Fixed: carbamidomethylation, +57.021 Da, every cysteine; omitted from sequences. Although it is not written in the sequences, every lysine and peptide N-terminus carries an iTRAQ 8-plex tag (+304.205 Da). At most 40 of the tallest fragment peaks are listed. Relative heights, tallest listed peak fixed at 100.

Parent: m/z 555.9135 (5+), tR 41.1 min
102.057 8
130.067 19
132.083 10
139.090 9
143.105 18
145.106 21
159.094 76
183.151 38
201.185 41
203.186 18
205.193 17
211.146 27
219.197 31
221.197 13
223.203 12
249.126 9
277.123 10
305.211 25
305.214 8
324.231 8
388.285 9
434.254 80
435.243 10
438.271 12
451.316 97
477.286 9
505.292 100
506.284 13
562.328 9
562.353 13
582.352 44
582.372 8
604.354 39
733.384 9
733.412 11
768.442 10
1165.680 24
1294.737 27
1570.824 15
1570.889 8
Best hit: EAVEKEFEPLLNWMK 99%
PTMs: only the fixed ones; Chemical formula: C107[13C]21H203N28[15N]3O34S; Monoisotopic mass: 2774.5445 Da; Share of listed intensity explained: 56%; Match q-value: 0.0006; Measured neutral mass: 2774.531 Da
Explained peaks:
102.057 8 none
130.067 19 none
132.083 10 none
139.090 9 none
143.105 18 none
145.106 21 none
159.094 76 immonium W
183.151 38 none
201.185 41 none
203.186 18 none
205.193 17 none
211.146 27 none
219.197 31 none
221.197 13 none
223.203 12 none
249.126 9 none
277.123 10 none
305.211 25 intact tag
305.214 8 none
324.231 8 none
388.285 9 none
434.254 80 b1
435.243 10 y12^5
438.271 12 internal PLLN
451.316 97 y1
477.286 9 none
505.292 100 b2
506.284 13 none
562.328 9 none
562.353 13 none
582.352 44 y2
582.372 8 none
604.354 39 b3
733.384 9 none
733.412 11 b4
768.442 10 y3
1165.680 24 none
1294.737 27 b6
1570.824 15 none
1570.889 8 b8

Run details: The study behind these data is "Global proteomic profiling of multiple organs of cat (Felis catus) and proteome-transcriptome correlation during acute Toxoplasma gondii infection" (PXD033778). The material is from Felis catus. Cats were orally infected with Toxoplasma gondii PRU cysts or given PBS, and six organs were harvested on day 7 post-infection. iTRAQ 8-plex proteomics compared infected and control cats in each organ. The sample: time: 7 days post-infection. Enzyme used for proteolysis: trypsin. Acquisition instrument: TripleTOF 5600.